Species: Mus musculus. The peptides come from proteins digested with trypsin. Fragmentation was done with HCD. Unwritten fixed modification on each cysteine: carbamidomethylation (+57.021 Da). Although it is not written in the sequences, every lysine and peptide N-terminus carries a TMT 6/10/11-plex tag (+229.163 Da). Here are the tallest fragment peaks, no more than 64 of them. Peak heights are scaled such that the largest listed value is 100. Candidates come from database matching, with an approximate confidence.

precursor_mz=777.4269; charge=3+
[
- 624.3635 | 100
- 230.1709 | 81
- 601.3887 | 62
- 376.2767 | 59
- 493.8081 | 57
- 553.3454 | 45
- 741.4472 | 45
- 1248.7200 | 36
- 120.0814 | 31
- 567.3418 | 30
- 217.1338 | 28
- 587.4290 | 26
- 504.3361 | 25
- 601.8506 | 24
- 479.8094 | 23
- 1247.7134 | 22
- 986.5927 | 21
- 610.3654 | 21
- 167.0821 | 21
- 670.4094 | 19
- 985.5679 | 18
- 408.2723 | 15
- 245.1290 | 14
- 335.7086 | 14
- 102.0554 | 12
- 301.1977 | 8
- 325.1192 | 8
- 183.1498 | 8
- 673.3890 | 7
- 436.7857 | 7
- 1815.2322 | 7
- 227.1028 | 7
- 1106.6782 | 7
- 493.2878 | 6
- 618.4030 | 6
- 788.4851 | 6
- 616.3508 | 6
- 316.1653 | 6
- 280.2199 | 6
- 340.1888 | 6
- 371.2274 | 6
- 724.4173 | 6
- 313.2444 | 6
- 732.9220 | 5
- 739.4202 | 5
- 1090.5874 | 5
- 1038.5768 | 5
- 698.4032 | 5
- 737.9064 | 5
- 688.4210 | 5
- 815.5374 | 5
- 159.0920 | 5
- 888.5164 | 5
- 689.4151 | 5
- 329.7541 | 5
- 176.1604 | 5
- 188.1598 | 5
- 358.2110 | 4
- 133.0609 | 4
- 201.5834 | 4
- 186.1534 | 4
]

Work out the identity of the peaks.
y_1+ +K at 376.2767, y_2+ +Q at 504.3361, y_3+ +P at 601.3887, y_3++ at 301.1977, b_1+ +K at 587.4290, b_3+ +VE at 815.5374, b_3++ at 408.2723, b_4++ +G at 436.7857, b_5++ +N at 493.8081, b_6++ +F at 567.3418, b_7+ +N at 1247.7134, b_7++ at 624.3635, y_4-H3PO4+ at 670.4094, y_4-H3PO4++ at 335.7086, y_5-H3PO4+ at 741.4472, y_5-H3PO4++ at 371.2274, y_6-H3PO4+ at 888.5164, y_7-H3PO4+ at 985.5679, y_7-H3PO4++ at 493.2878, b_9-NH3++ at 737.9064, internal-PF-CO at 217.1338, internal-PF at 245.1290, internal-PFA at 316.1653, immonium E at 102.0554, immonium F at 120.0814, intact tag at 230.1709

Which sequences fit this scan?
KVEGNFNPFAS(+79.97)PQK
Match probability: 99%

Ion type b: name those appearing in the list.
b1, b3, b4, b5, b6 and b7.

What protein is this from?
Protein ILRUN (Ilrun, Q3TT38), residues 205 to 218.

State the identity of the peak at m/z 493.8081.
For m/z 493.8081, the assignment is b_5++: the first 5 residues (KVEGN), charge 2+.